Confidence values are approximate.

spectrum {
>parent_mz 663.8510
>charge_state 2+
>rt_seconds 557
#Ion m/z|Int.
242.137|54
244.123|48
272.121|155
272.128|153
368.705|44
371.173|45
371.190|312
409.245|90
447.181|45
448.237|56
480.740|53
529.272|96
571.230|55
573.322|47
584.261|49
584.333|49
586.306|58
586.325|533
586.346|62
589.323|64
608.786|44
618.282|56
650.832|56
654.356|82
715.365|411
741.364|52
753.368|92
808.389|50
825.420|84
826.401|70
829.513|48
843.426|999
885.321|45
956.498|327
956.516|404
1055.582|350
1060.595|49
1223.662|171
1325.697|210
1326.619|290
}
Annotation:
a2	244.12
b2	272.13
b3	371.19
y6	586.33
y7	715.37
b6	741.36
y8-H2O	825.42
y8-NH3	826.40
y8	843.43
y9	956.52
y10	1055.58
Interpretation: (cam)-VDVIQEPGLSGR, probability 0.30; alternatively VD(cam)VIQEPGLSGR, probability 0.05
Measured neutral mass: 1325.687 Da

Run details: The sample originates from Mus musculus. The sample: method: nanoLC-MS/MS, timsTOF Pro. Enzymatic digestion was performed using trypsin.